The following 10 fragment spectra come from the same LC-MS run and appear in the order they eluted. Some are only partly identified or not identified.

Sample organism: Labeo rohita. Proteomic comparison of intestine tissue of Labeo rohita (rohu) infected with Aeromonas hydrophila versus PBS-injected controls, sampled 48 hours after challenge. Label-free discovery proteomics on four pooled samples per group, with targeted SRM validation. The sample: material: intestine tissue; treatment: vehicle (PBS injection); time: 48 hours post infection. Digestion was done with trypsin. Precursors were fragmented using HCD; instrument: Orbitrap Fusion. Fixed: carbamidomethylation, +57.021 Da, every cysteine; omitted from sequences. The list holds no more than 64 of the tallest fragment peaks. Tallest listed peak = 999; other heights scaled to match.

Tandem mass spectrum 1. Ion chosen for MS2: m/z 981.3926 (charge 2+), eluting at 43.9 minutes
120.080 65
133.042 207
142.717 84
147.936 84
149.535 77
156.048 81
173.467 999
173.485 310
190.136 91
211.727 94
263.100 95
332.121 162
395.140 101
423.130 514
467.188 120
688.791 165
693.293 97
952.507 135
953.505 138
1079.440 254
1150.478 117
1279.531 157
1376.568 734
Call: FDCYPEAGSNQGTCEAR
Confidence in the match: 90%
Mass error: +1.4 ppm
Peaks accounted for:
120.080 Imm-F
133.042 Imm-C(cam)
263.100 b2+
395.140 a3+
423.130 b3+
688.791 y13++
693.293 y6+
1079.440 y10+
1150.478 y11+
1279.531 y12+
1376.568 y13+

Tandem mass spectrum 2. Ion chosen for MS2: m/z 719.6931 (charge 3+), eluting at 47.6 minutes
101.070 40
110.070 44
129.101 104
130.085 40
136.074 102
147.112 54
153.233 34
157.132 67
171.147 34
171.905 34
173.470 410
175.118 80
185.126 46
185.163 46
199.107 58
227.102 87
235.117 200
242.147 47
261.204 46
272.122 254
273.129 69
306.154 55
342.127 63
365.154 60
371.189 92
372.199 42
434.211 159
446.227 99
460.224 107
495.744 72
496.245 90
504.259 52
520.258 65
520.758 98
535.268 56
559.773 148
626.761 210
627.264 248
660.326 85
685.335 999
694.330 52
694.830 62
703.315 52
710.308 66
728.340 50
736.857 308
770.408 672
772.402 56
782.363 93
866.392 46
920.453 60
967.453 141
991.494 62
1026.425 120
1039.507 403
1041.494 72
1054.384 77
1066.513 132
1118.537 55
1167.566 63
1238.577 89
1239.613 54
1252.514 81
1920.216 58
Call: NWLRDPHAQPGDPGEQAIR
Confidence in the match: 90%
Mass error: +2.9 ppm
Peaks accounted for:
101.070 Imm-Q
110.070 Imm-H
157.132 int(AI-CO)
175.118 y1+
185.126 int(AI)
235.117 int(PH)
273.129 a2+
306.154 int(PHA)
434.211 y8-H2O++
460.224 b7++
495.744 b8++
520.258 y10++
559.773 b9++
685.335 b5+
728.340 y14-NH3++
736.857 y14++
770.408 y7+
920.453 y17-NH3++
1039.507 y10+
1118.537 b9+
1167.566 y11+

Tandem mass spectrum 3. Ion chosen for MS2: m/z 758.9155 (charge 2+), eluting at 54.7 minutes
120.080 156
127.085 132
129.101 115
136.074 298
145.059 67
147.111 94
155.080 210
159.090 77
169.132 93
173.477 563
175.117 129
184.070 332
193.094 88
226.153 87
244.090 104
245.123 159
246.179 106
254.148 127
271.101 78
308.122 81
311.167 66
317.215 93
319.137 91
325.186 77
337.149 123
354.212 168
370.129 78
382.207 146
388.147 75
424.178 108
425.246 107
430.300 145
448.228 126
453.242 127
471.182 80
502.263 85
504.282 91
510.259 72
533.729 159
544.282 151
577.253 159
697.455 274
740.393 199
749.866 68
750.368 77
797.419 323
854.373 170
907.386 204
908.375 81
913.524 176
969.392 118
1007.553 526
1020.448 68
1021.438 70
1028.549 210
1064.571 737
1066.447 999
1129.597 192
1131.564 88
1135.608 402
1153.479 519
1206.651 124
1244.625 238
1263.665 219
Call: GLPGGAGPKGEPGIPGR
Confidence in the match: 90%
Mass error: +0.4 ppm
Peaks accounted for:
175.117 y1+
325.186 b4+
354.212 a5+
382.207 b5+
425.246 y4-NH3+
453.242 b6+
504.282 y10++
510.259 b7+
1007.553 y10+
1064.571 y11+
1135.608 y12+
Apparently also in the isolation window: GSGYSPDNYEWSR [z=2] - b2+ 145.059, y3+ 448.228, y6+ 854.373, y7+ 969.392, y8+ 1066.447, y9+ 1153.479

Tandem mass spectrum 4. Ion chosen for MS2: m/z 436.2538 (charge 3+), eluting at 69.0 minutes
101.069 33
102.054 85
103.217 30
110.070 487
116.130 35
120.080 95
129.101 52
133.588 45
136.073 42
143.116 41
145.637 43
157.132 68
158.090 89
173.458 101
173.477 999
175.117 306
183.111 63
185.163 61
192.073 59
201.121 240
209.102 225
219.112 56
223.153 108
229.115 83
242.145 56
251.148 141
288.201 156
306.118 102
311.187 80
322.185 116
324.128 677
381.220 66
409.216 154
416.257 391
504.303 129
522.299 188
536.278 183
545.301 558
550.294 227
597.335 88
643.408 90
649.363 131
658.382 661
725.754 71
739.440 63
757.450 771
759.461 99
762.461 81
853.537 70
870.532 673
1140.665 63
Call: IDAHLVLEQLR
Confidence in the match: 99%
Mass error: -0.7 ppm
Peaks accounted for:
101.069 Imm-Q
102.054 Imm-E
110.070 Imm-H
158.090 y1-NH3+
175.117 y1+
201.121 a2+
209.102 int(AH)
219.112 b4++
223.153 int(HL-CO)
229.115 b2+
251.148 int(HL)
288.201 y2+
322.185 int(AHL)
324.128 int(DAH)
416.257 y3+
504.303 y8++
522.299 a5+
545.301 y4+
550.294 b5+
597.335 y10++
649.363 b6+
658.382 y5+
739.440 y6-H2O+
757.450 y6+
870.532 y7+

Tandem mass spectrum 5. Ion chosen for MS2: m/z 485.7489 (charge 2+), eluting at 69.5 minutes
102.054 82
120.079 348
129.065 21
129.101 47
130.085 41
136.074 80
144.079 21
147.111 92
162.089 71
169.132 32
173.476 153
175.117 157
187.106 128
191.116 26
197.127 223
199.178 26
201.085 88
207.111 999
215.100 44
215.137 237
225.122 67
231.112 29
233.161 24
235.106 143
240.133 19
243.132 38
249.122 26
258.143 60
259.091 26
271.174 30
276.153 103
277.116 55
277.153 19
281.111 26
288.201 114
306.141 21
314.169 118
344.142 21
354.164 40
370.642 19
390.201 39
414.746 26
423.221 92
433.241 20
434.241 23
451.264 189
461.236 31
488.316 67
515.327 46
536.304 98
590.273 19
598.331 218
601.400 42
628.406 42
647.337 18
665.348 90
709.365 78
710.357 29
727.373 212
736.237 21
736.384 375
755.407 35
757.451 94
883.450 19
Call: SFAELFEK
Confidence in the match: 99%
Mass error: +2.6 ppm
Peaks accounted for:
102.054 Imm-E
120.079 Imm-F
129.101 y1-H2O+
130.085 y1-NH3+
147.111 y1+
201.085 int(AE)
207.111 a2+
215.137 int(EL-CO)
225.122 int(EL-H2O)
235.106 b2+
243.132 int(EL)
249.122 int(FE-CO)
258.143 y2-H2O+
276.153 y2+
277.116 int(FE)
306.141 b3+
314.169 int(AEL)
390.201 int(ELF)
423.221 y3+
461.236 int(FAEL)
536.304 y4+
647.337 y5-H2O+
665.348 y5+
736.384 y6+
883.450 y7+

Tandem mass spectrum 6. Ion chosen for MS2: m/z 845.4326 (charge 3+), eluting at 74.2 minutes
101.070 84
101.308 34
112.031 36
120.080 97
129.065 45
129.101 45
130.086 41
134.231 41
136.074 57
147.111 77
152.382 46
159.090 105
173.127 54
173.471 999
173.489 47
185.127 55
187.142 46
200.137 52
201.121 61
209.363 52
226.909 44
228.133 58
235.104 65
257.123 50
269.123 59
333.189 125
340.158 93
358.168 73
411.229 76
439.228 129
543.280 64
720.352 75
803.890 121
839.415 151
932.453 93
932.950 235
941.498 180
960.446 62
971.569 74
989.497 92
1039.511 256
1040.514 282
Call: AGQTVTIWAAGAGGTHNPPSDLVWK
Confidence in the match: 90%
Mass error: +1.8 ppm
Peaks accounted for:
101.070 a2+
129.065 b2+
129.101 y1-H2O+
130.086 y1-NH3+
147.111 y1+
159.090 Imm-W
257.123 b3+
333.189 y2+
340.158 b4-H2O+
358.168 b4+
439.228 b5-H2O+
803.890 y16++
839.415 y17++
932.453 y18++
941.498 y8+
1039.511 y20++

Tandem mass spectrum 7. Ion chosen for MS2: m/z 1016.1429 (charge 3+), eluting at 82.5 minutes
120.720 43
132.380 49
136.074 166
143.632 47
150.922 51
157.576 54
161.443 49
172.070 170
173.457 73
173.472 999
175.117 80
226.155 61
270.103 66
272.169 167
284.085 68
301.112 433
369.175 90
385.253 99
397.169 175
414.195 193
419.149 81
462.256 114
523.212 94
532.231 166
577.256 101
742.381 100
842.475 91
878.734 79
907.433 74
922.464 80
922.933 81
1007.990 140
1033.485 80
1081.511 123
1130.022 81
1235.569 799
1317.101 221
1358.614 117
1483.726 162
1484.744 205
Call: GNELYPDEDAVCSLPKDEGDCLAIIPR
Confidence in the match: 90%
Mass error: +0.3 ppm
Peaks accounted for:
136.074 Imm-Y
172.070 b2+
175.117 y1+
272.169 y2+
284.085 b3-NH3+
301.112 b3+
385.253 y3+
397.169 b4-NH3+
414.195 b4+
577.256 b5+
742.381 y13++
842.475 y7+
1235.569 y22++
1317.101 y23++

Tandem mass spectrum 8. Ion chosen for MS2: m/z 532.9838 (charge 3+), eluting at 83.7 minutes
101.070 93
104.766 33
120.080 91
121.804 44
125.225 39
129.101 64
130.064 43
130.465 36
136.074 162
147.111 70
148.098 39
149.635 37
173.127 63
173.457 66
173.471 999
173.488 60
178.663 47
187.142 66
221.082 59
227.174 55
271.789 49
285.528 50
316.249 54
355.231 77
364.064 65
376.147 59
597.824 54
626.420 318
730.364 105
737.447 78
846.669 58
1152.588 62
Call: LLQPDYLQPLVAVK
Confidence in the match: 90%
Mass error: +0.6 ppm
Peaks accounted for:
101.070 Imm-Q
129.101 y1-H2O+
136.074 Imm-Y
147.111 y1+
227.174 b2+
355.231 b3+
376.147 int(PDY)
626.420 y6+
730.364 b6+
737.447 y7-NH3+

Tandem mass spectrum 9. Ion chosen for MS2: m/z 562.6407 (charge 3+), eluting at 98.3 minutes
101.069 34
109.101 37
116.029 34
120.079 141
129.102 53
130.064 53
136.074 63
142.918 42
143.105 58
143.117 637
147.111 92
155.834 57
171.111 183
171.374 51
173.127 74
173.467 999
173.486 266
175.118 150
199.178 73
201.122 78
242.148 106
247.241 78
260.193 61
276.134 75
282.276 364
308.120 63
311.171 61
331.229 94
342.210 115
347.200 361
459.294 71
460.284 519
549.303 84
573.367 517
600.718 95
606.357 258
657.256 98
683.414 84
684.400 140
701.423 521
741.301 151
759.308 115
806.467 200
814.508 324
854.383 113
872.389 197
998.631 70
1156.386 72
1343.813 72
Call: GLGTDEDAILQLLTAR
Confidence in the match: 99%
Mass error: +0.4 ppm
Peaks accounted for:
101.069 Imm-Q
143.117 a2+
171.111 b2+
175.118 y1+
242.148 int(LQ)
311.171 b4-H2O+
342.210 y6-H2O++
347.200 y3+
460.284 y4+
573.367 y5+
683.414 y6-H2O+
684.400 y6-NH3+
701.423 y6+
741.301 b8-H2O+
759.308 b8+
814.508 y7+
854.383 b9-H2O+
872.389 b9+
998.631 y9+

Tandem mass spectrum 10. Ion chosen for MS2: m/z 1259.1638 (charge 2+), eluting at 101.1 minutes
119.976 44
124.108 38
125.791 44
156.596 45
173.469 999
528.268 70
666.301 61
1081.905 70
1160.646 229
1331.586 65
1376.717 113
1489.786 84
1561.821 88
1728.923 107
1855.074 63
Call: LVEEGFNPAAITDPLFVLDETVK
Confidence in the match: 60%
Other contenders: another sequence or form, 40%
Peaks accounted for:
1160.646 y10+
1376.717 y12+
1728.923 y16+